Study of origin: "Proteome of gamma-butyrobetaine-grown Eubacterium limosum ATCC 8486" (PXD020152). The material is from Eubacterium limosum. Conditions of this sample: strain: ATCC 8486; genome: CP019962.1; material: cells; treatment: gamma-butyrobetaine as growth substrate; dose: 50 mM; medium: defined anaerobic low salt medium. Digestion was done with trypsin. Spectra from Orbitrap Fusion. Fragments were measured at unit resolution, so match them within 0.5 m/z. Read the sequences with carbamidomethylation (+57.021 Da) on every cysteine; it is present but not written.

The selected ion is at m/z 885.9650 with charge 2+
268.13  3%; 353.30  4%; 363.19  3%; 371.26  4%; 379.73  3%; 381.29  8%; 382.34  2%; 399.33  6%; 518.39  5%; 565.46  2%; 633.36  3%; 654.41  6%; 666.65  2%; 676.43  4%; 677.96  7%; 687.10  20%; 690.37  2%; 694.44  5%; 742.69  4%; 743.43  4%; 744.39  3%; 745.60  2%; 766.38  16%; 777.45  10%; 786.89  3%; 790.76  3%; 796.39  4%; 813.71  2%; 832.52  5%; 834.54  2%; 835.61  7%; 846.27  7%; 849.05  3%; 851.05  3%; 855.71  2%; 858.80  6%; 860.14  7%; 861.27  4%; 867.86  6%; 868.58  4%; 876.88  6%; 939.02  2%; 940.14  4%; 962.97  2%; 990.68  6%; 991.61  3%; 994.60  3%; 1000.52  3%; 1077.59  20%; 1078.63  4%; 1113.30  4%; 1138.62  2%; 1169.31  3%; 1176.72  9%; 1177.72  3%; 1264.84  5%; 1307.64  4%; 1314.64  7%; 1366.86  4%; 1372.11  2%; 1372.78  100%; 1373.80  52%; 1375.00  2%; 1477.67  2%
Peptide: TPSIPVVSNVSGDIETR, 99%
Molecular formula: C75H127N21O28; Share of listed intensity explained: 63%; Bond coverage: 10 of 16
Peaks accounted for: [(1372.78, "y13+"), (1373.80, "y13+ M+1"), (687.10, "y13++"), (1077.59, "y10+"), (777.45, "y7+"), (1176.72, "y11+"), (381.29, "b4-H2O+"), (835.61, "y16++"), (399.33, "b4+"), (990.68, "y9+"), (694.44, "b7+"), (518.39, "y4+"), (1078.63, "y10+ M+1"), (676.43, "b7-H2O+"), (371.26, "a4+"), (1366.86, "b14+"), (991.61, "y9+ M+1"), (994.60, "b10+"), (268.13, "b3-H2O+"), (633.36, "y5+"), (1177.72, "y11+ M+1"), (690.37, "y6+"), (382.34, "b4-H2O+ M+1"), (1138.62, "b12+")]